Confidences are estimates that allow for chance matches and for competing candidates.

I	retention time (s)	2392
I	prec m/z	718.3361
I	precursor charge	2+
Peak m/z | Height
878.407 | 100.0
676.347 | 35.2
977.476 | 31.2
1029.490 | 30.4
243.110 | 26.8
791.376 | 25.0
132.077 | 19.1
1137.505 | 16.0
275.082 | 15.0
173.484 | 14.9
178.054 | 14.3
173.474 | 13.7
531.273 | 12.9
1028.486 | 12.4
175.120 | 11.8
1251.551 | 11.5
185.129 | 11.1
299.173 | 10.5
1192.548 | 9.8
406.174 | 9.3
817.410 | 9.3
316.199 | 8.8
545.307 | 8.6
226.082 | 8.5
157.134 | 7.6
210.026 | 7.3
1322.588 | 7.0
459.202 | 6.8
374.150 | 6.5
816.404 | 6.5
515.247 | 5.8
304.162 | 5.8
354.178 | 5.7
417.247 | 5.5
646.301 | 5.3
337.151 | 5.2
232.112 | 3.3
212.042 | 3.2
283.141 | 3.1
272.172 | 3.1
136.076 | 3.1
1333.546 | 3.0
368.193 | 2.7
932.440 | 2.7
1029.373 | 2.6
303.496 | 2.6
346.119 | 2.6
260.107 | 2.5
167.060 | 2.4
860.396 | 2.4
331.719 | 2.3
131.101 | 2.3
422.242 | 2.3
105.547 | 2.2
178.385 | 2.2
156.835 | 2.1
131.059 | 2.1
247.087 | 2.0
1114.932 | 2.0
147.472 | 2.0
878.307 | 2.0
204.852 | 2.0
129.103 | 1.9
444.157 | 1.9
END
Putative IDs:
1) IANC[+57.0215]VSN[+0.9840]MQLER (0.99)
Formula: C57H98N18O21S2 | Error: -1.3 ppm | Intensity explained: 54% | Cleavages seen: 11 of 11 | Protein: Heterodisulfide reductase, putative (DVU_0848, Q72DT1) | Protein positions: 203-214 | Taxon: Nitratidesulfovibrio vulgaris | Precursor neutral mass: 1434.658 Da | Order not shown by the fragments: none
Matched peaks: 878.407 is y7; 676.347 is y5; 977.476 is y8; 791.376 is y6; 1137.505 is y9; 275.082 is int(NC[+57.0215]); 175.120 is y1; 1251.551 is y10; 185.129 is b2; 299.173 is b3; 545.307 is y4; 157.134 is a2; 1322.588 is y11; 459.202 is b4; 374.150 is int(NC[+57.0215]V); 304.162 is y2; 417.247 is y3; 232.112 is int(C[+57.0215]V-CO); 346.119 is int(ANC[+57.0215]); 260.107 is int(C[+57.0215]V); 860.396 is y7-H2O; 247.087 is int(NC[+57.0215]-CO)

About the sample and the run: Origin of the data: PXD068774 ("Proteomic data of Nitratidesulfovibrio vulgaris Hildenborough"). The biological source of the sample is Nitratidesulfovibrio vulgaris str. Hildenborough. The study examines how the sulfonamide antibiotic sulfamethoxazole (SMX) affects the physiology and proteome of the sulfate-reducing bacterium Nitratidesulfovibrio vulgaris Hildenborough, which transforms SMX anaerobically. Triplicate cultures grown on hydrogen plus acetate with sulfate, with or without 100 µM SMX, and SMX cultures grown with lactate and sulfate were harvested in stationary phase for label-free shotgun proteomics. Recorded for this sample: strain: Hildenborough DSM 644; material: whole cell pellet; treatment: no sulfamethoxazole; dose: 0 µM; medium: hydrogen, acetate, sulfate; time: day 31, late stationary phase; extract: tryptic digest of crude extract. The protease here was trypsin. The instrument in this experiment was Orbitrap Fusion; ions were fragmented by HCD.